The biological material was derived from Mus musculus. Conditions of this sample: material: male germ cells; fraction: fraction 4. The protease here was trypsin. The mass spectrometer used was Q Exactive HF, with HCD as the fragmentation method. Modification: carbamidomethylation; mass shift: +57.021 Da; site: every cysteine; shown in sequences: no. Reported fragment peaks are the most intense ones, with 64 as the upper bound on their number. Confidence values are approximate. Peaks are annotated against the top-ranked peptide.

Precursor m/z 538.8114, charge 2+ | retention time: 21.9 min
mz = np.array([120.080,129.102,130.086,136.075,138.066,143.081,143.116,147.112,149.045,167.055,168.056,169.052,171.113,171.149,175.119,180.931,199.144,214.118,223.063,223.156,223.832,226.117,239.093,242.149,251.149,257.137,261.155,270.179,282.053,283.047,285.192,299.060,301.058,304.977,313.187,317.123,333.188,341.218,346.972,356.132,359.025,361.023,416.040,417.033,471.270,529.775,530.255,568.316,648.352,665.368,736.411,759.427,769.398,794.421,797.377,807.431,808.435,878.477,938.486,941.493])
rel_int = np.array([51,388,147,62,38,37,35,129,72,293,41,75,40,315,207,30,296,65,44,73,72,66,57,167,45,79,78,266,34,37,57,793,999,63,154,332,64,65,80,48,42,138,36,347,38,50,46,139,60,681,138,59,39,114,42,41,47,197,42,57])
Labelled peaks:
a2: 171.149
y1: 175.119
b2: 199.144
internal-AAA: 214.118
internal-PGA: 226.117
internal-VAA: 242.149
b3: 270.179
internal-VAAA: 313.187
y7^2: 333.188
b4: 341.218
y5: 471.270
y6: 568.316
y7-NH3: 648.352
y7: 665.368
y8: 736.411
y9: 807.431
y10: 878.477
Putative IDs:
  VVAAAPPPGAAR [99%]
Theoretical neutral mass: 1075.6138 Da
Share of listed intensity explained: 35%
Species: Mus musculus
Neutral mass: 1075.608 Da